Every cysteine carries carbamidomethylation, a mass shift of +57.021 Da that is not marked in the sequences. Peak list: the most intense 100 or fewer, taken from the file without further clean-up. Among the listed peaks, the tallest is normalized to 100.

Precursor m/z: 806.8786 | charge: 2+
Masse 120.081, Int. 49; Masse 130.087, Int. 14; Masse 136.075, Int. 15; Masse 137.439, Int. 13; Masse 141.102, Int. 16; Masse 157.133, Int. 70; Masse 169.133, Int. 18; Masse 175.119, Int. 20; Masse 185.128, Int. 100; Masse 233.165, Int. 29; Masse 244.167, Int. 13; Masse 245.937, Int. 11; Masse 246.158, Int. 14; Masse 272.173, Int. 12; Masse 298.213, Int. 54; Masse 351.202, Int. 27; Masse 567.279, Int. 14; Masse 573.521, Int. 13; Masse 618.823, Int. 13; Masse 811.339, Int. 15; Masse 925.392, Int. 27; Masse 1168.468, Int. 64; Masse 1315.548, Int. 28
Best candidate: ALLFNENEDTDGFK - high
Modified residues: none
Elemental formula: C71H105N17O26
Theoretical neutral mass: 1611.7417 Da
Error: +0.6 ppm
Share of listed intensity explained: 71%
Residues whose order the peaks leave open: A1-L2, N5-E6, E8-D9, T10-D11, G12-K14
Fragment assignments: imm F 120.081 | y1-NH3 130.087 | a2 157.133 | b2 185.128 | b3 298.213 | y3 351.202 | y5 567.279 | y7 811.339 | y8 925.392 | y10 1168.468 | y11 1315.548

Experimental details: The sample was obtained from Trichoplax sp. H2. Experimental condition: material: whole animals. Peptides were produced with trypsin as the protease. Instrument: Q Exactive (fragmentation by HCD).